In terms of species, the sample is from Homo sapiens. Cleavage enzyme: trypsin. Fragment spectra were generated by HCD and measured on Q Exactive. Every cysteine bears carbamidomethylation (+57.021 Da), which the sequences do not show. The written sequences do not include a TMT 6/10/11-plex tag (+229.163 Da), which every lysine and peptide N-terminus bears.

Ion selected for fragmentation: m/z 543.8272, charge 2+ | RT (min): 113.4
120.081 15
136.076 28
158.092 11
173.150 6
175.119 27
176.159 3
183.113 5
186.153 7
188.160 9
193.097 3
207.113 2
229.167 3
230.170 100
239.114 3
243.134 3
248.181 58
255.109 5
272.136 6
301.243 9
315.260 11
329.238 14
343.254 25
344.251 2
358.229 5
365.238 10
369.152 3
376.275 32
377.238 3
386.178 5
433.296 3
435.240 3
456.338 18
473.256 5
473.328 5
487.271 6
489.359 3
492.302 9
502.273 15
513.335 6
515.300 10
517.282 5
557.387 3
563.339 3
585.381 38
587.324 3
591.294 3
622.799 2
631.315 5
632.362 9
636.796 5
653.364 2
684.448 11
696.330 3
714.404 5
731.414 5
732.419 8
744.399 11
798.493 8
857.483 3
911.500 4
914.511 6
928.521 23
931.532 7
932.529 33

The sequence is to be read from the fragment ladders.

Converting the precursor at m/z 543.8272 (2+) to neutral mass gives 1085.640 Da.

y series, C-terminal residue first, counted from water plus a proton (19.018):
y1 175.119: +156.101 = R
y ion 502.273: +327.154 = unidentified residues
y ion 631.315: +129.042 = E
y ion 744.399: +113.084 = L/I
Mass difference, last y ion to MH+: 342.25 = L/I with the terminal +229.16

Reading the b ions from the N-terminus, with a proton (1.007) as the start:
b1 343.254: +342.247 = L/I with the terminal +229.16
b2 456.338: +113.084 = L/I
b3 585.381: +129.043 = E
b4 684.448: +99.067 = V
b5 798.493: +114.045 = N
MH+ less water exceeds the last b ion by 270.14, corresponding to possibly N + R (order not shown)

Joining the ladders at b 798.493 and y 175.119: 114.04 = N

We match the spectrum to LLEVNNR, calculated mass 1085.640 Da. Caveat: nothing in these steps tells L from I.

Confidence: 99%
Matched peaks:
y1 +R: 175.119
y4 +VNN: 502.273
y5 +E: 631.315
y6 +L: 744.399
b1 +L: 343.254
b2 +L: 456.338
b3 +E: 585.381
b4 +V: 684.448
b5 +N: 798.493
y1-NH3: 158.092
y2-NH3: 272.136
y3-NH3: 386.178
a1: 315.260
a3: 557.387
intact tag: 230.170